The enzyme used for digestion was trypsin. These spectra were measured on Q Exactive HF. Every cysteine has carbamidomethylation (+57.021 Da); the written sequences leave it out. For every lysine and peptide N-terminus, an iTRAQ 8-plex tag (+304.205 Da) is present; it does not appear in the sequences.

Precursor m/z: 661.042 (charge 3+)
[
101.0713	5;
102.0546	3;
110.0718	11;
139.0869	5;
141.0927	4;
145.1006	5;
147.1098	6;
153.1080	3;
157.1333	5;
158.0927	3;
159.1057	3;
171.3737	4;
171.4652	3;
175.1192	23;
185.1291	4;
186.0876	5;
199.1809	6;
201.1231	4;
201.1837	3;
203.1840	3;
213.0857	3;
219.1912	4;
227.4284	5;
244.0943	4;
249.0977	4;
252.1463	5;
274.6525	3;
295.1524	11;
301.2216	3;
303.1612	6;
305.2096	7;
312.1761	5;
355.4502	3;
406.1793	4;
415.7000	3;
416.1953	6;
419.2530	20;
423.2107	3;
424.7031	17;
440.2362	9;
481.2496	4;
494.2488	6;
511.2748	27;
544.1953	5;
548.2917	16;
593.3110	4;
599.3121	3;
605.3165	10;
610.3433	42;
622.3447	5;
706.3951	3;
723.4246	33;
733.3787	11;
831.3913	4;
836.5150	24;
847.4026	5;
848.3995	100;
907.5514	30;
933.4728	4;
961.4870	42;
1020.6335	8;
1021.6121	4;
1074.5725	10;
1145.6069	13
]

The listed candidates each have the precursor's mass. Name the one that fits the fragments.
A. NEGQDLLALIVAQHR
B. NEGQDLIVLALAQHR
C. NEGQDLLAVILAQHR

Option A. Compare the matched b and y ions: 17 for A, 13 for B and 15 for C.

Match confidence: firm
Peak assignments: 101.0713 = Imm-Q, 102.0546 = Imm-E, 110.0718 = Imm-H, 157.1333 = int(LA-CO), 158.0927 = y_1-NH3, 175.1192 = y_1, 185.1291 = int(LA), 186.0876 = int(GQ), 244.0943 = int(QD), 295.1524 = y_2-NH3, 305.2096 = whole tag, 312.1761 = y_2, 419.2530 = b_1, 423.2107 = y_3-NH3, 440.2362 = y_3, 494.2488 = y_4-NH3, 511.2748 = y_4, 548.2917 = b_2, 593.3110 = y_5-NH3, 605.3165 = b_3, 610.3433 = y_5, 706.3951 = y_6-NH3, 723.4246 = y_6, 733.3787 = b_4, 831.3913 = b_5-NH3, 836.5150 = y_7, 848.3995 = b_5, 907.5514 = y_8, 961.4870 = b_6, 1020.6335 = y_9, 1074.5725 = b_7, 1145.6069 = b_8